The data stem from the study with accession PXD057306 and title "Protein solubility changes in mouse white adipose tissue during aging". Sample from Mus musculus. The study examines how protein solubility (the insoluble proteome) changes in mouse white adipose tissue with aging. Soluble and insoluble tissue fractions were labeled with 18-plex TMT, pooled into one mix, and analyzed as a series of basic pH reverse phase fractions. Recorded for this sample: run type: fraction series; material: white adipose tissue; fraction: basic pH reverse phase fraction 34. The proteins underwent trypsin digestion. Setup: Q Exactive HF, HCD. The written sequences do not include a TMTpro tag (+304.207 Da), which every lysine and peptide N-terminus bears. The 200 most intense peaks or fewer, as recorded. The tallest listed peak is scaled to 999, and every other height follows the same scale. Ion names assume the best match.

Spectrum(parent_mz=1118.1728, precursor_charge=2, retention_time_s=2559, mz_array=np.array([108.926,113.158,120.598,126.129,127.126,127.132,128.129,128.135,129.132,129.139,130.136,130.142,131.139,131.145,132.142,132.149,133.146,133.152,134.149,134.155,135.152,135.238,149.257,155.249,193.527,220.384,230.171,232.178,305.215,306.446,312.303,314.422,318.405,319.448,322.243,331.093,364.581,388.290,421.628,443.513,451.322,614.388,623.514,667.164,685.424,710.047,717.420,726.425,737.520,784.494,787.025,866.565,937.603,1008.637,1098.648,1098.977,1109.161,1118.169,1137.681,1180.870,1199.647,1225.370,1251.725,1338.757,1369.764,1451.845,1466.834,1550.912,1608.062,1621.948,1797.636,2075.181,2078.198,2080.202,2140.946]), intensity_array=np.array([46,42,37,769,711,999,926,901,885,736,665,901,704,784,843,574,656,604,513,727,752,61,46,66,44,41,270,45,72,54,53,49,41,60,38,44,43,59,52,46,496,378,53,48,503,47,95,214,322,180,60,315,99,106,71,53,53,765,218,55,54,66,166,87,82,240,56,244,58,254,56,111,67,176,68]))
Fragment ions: y1 +K 451.322, y2 +Y 614.388, y3 +A 685.424, y4 +V 784.494, y7 +NSL 1098.648, y10 +AAE 1369.764, b1 +K 737.520, b2 +E 866.565, b3 +A 937.603, b4 +A 1008.637, b5 +E 1137.681, b6 +N 1251.725, b7 +S 1338.757, b8 +L 1451.845, b8++ 726.425, b9 +V 1550.912, b10 +A 1621.948, b8-H2O++ 717.420, parent-H2O++ 1109.161, parent++ 1118.169, tag ion 305.215, tag reporter 126.129, tag reporter 127.126, tag reporter 127.132, tag reporter 128.129, tag reporter 128.135, tag reporter 129.132, tag reporter 129.139, tag reporter 130.136, tag reporter 130.142, tag reporter 131.139, tag reporter 131.145, tag reporter 132.142, tag reporter 132.149, tag reporter 133.146, tag reporter 133.152, tag reporter 134.149, tag reporter 134.155, tag reporter 135.152
Leading candidate: KEAAENSLVAYK (99%)
PTMs: only the fixed ones | Formula: C82[13C]21H170N18[15N]6O29 | Calculated mass: 2234.3092 Da | Matched intensity: 89% | Protein: 14-3-3 protein epsilon (Ywhae, P62259) | Species: Mus musculus | Observed mass: 2234.331 Da | Residues the ladder does not order: none